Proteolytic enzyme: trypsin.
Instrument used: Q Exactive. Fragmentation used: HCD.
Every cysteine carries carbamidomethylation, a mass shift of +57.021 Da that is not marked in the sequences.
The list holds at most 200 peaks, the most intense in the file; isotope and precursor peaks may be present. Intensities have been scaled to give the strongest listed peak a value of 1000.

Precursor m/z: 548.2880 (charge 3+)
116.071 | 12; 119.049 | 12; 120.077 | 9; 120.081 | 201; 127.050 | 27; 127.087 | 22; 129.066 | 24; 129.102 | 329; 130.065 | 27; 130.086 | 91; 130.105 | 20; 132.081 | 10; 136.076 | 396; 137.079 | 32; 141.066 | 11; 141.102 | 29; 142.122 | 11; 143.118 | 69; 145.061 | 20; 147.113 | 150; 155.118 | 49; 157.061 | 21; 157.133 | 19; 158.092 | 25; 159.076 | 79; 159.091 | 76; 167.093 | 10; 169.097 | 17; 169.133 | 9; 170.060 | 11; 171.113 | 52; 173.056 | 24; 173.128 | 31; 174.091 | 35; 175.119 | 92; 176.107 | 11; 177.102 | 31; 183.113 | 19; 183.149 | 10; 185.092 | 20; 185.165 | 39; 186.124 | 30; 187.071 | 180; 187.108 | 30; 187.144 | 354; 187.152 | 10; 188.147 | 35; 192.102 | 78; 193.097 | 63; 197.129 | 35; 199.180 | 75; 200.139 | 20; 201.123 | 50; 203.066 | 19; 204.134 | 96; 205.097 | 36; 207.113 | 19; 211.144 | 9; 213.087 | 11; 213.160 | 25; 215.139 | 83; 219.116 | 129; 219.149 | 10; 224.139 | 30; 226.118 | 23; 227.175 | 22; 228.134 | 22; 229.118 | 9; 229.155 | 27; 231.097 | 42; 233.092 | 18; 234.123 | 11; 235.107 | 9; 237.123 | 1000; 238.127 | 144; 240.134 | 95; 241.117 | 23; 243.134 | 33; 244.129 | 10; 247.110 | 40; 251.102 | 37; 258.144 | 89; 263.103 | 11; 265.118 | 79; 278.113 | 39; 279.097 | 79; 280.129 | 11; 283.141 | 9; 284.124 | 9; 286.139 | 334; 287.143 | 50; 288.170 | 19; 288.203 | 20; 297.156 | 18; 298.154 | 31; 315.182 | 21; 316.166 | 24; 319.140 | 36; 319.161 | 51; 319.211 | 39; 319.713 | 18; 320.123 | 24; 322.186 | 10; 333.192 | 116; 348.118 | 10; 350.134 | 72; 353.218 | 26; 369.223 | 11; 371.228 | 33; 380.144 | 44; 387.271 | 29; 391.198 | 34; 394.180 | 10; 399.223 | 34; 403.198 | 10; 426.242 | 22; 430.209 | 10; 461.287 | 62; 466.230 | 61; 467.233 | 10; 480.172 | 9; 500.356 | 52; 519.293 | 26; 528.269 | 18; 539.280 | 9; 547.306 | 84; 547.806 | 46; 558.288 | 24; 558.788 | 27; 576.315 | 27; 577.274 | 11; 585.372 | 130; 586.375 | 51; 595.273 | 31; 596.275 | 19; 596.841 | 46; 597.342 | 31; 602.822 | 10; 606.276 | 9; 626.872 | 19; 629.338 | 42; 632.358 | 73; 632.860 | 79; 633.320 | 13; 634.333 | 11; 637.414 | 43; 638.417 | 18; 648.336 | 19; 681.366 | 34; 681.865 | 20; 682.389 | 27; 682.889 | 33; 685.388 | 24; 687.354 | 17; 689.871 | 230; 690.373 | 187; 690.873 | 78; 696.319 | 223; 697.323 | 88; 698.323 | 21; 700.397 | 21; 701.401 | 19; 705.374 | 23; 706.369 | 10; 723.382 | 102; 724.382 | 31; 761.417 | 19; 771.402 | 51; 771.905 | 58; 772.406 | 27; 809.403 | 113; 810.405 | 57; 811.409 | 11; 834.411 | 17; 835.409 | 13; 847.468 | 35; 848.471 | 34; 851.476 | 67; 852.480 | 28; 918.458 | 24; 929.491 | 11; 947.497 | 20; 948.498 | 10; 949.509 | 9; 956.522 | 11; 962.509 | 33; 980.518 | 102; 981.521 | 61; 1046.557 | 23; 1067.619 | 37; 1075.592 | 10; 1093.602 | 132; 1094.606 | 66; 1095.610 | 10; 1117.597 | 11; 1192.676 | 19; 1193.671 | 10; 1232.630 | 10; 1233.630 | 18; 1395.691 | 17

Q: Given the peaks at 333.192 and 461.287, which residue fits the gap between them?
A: Measured gap 128.095 versus residue mass 128.095: a match to lysine (K).

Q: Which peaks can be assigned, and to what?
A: 147.113: y1 +K; 333.192: y2 +W; 461.287: y3 +K; 576.315: y4 +D; 723.382: y5 +F; 851.476: y6 +K; 426.242: y6²⁺; 980.518: y7 +E; 1093.602: y8 +L; 1192.676: y9 +V; 596.841: y9²⁺; 632.358: y10²⁺ +A; 689.871: y11²⁺ +D; 771.402: y12²⁺ +Y; 265.118: b2 +TY; 380.144: b3 +D; 129.102: y1-H2O; 130.086: y1-NH3; 315.182: y2-H2O; 316.166: y2-NH3; 705.374: y5-H2O; 962.509: y7-H2O; 1075.592: y8-H2O; 247.110: b2-H2O; 237.123: a2; 143.118: internal-AV-CO; 159.076: internal-DA-CO; 171.113: internal-AV; 185.165: internal-VL-CO; 187.071: internal-DA; 213.160: internal-VL; 215.139: internal-LE-CO; 235.107: internal-FD-CO; 240.134: internal-EK-H2O; 243.134: internal-LE; 244.129: internal-DK; 251.102: internal-YD-CO; 258.144: internal-EK; 263.103: internal-FD; 279.097: internal-YD; 286.139: internal-DAV; 350.134: internal-YDA; 353.218: internal-LEK-H2O; 371.228: internal-LEK; 391.198: internal-KFD; 399.223: internal-DAVL; 430.209: internal-DKW; 519.293: internal-KFDK; 577.274: internal-FDKW; 120.081: Imm-F; 136.076: Imm-Y; 159.091: Imm-W; 130.105: y1-H2O M+1; 137.079: Imm-Y M+1; 238.127: a2 M+1; 287.143: internal-DAV M+1; 597.342: y9²⁺ M+1; 632.860: y10²⁺ M+1; 690.373: y11²⁺ M+1; 690.873: y11²⁺ M+2; 724.382: y5 M+1; 771.905: y12²⁺ M+1; 772.406: y12²⁺ M+2; 852.480: y6 M+1; 981.521: y7 M+1; 1094.606: y8 M+1; 1095.610: y8 M+2; 1193.671: y9 M+1

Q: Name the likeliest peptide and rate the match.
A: TYDAVLEKFDKWK
Estimated confidence: very high, 99%

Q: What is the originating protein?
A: Uncharacterized protein (ROSINTL182_05732, C7G765), residues 186 to 198 (shared; other genes: 1).

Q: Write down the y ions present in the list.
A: y1, y2, y3, y4, y5, y6, y7, y8, y9, y10, y11 and y12.